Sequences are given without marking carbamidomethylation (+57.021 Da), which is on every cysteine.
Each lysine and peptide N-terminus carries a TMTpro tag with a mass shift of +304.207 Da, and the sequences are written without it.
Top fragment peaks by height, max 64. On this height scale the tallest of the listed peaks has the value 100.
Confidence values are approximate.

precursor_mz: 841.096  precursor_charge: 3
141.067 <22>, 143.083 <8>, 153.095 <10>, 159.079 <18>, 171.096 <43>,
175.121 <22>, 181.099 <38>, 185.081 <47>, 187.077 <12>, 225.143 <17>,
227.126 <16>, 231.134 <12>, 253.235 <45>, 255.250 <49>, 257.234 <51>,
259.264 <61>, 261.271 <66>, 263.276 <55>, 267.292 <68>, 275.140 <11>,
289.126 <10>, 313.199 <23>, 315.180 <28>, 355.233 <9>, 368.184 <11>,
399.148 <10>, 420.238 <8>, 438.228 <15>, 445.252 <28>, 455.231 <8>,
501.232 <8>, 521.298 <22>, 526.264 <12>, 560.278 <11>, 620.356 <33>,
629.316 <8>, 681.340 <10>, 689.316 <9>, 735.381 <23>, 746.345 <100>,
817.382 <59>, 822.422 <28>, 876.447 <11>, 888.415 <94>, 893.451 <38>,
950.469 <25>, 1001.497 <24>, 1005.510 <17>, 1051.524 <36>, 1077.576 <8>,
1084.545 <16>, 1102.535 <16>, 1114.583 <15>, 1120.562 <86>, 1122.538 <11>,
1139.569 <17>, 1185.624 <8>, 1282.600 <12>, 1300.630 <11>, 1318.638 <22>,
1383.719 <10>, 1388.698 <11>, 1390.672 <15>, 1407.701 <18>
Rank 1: DTVDSAGTSPTALLAAGEDAGAAR (0.99)
PTMs: only the fixed ones
Formula: C98[13C]7H174N28[15N]2O41
Monoisotopic mass: 2520.2628 Da
Matched intensity: 44%
Backbone bonds with an ion: 19 of 23
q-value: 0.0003
Source protein: Tumor protein p63-regulated gene 1-like protein isoform X2 (Tprg1l, A0A3L7I9N6)
Location: 6-29
Organism: Cricetulus griseus
Observed mass: 2520.266 Da
What each peak is: 143.083 int AA, 175.121 y(1), 420.238 b(1), 445.252 y(5), 521.298 b(2), 560.278 y(6), 620.356 b(3), 689.316 y(7), 735.381 b(4), 746.345 y(8), 817.382 y(9), 822.422 b(5), 888.415 y(10), 893.451 b(6), 950.469 b(7), 1001.497 y(11), 1051.524 b(8), 1114.583 y(12), 1120.562 b(9)-18, 1185.624 y(13), 1318.638 b(11)-18, 1383.719 y(15), 1407.701 b(12)

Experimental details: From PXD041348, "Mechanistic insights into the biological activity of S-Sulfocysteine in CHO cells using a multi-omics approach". The sample originates from Cricetulus griseus. Experimental condition: run type: fraction series; strain: CHO-K1 GS; material: cells; extract: tryptic peptides, high pH reversed-phase fraction; fraction: fraction 1. Enzyme used for proteolysis: trypsin. Instrument = timsTOF Pro.